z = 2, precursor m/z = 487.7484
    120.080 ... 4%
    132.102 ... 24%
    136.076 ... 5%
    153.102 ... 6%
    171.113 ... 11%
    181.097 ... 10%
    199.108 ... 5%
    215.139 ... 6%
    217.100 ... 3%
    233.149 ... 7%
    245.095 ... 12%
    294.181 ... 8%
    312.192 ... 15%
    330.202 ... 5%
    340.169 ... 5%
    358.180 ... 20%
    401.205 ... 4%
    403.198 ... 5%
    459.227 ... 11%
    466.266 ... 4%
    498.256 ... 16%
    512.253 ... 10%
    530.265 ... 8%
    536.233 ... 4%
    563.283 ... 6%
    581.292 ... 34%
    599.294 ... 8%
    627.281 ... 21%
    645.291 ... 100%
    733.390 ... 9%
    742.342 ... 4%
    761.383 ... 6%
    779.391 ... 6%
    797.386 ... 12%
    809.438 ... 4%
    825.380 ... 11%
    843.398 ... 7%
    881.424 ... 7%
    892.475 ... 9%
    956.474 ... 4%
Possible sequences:
  M(ox)PLTADPTL | confident, 99%
Calculated mass: 973.4790 Da | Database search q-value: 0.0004 | Observed mass: 973.482 Da | Order not shown by the fragments: M1-P2
Matched peaks: 645.291 is b6, 581.292 is b6-64, 132.102 is y1, 627.281 is b6-18, 358.180 is b3, 498.256 is y5-18, 312.192 is y3-18, 245.095 is b2, 459.227 is b4, 825.380 is b8-18, 171.113 is internal PT-28, 181.097 is b2-64, 512.253 is b5-18, 294.181 is b3-64, 530.265 is b5, 843.398 is b8, 233.149 is y2, 779.391 is b8-64, 215.139 is y2-18, 199.108 is internal PT, 330.202 is y3, 340.169 is b3-18, 809.438 is y8-18, 742.342 is b7, 401.205 is internal LTAD, 466.266 is b5-64, 217.100 is a2

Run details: The origin of the sample is Homo sapiens. Experimental condition: strain: C1R.B*35:01; material: B-lymphoblastoid cells; genotype: transfected with HLA-B*35:01; treatment: uninfected; extract: HLA class I peptides immunopurified with W6/32 antibody; fraction: pool 9. Proteolytic digestion was not part of the sample preparation. Mass spectrometer: Q Exactive.